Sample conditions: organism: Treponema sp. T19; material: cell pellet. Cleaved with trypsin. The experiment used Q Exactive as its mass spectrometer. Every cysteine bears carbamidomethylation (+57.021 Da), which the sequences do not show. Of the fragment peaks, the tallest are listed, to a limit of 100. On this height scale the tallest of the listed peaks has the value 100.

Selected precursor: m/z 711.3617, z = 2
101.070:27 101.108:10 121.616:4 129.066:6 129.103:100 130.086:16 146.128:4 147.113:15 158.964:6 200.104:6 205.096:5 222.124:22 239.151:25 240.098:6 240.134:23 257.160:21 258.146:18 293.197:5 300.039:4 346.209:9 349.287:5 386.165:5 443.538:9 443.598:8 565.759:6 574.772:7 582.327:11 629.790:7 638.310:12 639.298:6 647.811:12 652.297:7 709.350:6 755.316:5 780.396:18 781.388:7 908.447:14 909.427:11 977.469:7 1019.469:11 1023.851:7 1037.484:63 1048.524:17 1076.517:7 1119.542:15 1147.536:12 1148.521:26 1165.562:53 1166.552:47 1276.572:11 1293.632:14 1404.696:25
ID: unidentified
Precursor neutral mass: 1420.709 Da